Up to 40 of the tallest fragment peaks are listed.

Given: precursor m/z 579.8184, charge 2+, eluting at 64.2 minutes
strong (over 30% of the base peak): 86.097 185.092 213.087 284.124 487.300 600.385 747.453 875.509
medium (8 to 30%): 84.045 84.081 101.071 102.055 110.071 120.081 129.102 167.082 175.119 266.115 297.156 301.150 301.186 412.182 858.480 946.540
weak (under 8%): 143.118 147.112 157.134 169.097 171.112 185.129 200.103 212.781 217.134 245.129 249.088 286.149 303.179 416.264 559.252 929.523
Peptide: DPAQFIALQR - high, 99%
Elemental formula: C52H83N15O15
Precursor error: +2.5 ppm
Share of listed intensity explained: 82%
Backbone bonds with an ion: 8 of 9
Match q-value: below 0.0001
Ions assigned: 175.119 (y1), 303.179 (y2), 416.264 (y3), 487.300 (y4), 600.385 (y5), 747.453 (y6), 875.509 (y7), 946.540 (y8), 213.087 (b2), 284.124 (b3), 412.182 (b4), 559.252 (b5), 286.149 (y2-17), 858.480 (y7-17), 929.523 (y8-17), 266.115 (b3-18), 185.092 (a2), 157.134 (IA-28 internal), 169.097 (PA internal), 185.129 (IA internal), 200.103 (AQ internal), 297.156 (PAQ internal), 84.045 (imm Q-17), 86.097 (imm L/I), 101.071 (imm Q), 120.081 (imm F)

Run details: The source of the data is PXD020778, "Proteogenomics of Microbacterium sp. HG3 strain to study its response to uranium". Taxon: Microbacterium sp. Sample details: strain: HG3. The enzyme used for digestion was trypsin. The data come from Q Exactive HF.